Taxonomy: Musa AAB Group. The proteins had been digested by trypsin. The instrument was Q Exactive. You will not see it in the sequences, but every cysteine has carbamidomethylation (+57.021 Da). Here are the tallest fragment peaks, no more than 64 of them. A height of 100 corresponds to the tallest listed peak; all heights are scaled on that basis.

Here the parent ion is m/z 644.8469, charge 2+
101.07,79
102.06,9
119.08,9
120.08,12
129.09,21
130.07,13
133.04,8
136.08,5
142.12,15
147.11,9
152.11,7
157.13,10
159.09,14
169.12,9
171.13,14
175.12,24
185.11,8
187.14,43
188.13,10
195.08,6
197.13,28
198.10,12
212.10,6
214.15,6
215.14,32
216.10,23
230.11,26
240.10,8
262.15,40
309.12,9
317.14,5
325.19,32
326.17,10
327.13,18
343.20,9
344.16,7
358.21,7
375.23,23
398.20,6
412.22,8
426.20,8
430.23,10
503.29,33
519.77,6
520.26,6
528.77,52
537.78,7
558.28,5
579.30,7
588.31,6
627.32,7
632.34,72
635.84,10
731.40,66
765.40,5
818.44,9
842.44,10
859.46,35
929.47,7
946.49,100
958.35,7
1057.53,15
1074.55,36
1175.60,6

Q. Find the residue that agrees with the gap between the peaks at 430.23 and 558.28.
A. The interval measures 128.05 and matches glutamine (Q), residue mass 128.06.

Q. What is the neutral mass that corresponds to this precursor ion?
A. 1287.679 Da [(m/z − 1.00728) × 2].

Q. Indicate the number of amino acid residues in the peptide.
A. Its length is 11 residues.

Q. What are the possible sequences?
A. LTQSQVEQLSR
Confidence in the match: 0.99

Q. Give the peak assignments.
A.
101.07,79 immonium Q
102.06,9 ?
119.08,9 ?
120.08,12 ?
129.09,21 ?
130.07,13 ?
133.04,8 ?
136.08,5 ?
142.12,15 ?
147.11,9 ?
152.11,7 ?
157.13,10 ?
159.09,14 ?
169.12,9 ?
171.13,14 ?
175.12,24 y1
185.11,8 ?
187.14,43 a2
188.13,10 ?
195.08,6 ?
197.13,28 b2-H2O
198.10,12 ?
212.10,6 internal-TQ-H2O
214.15,6 ?
215.14,32 b2
216.10,23 ?
230.11,26 internal-TQ
240.10,8 ?
262.15,40 y2
309.12,9 ?
317.14,5 internal-TQS
325.19,32 b3-H2O
326.17,10 b3-NH3
327.13,18 ?
343.20,9 b3
344.16,7 ?
358.21,7 y3-NH3
375.23,23 y3
398.20,6 ?
412.22,8 b4-H2O
426.20,8 ?
430.23,10 b4
503.29,33 y4
519.77,6 ?
520.26,6 ?
528.77,52 y9-H2O++
537.78,7 y9++
558.28,5 b5
579.30,7 y10-H2O++
588.31,6 y10++
627.32,7 ?
632.34,72 y5
635.84,10 parent-H2O++
731.40,66 y6
765.40,5 ?
818.44,9 ?
842.44,10 y7-NH3
859.46,35 y7
929.47,7 y8-NH3
946.49,100 y8
958.35,7 ?
1057.53,15 y9-NH3
1074.55,36 y9
1175.60,6 y10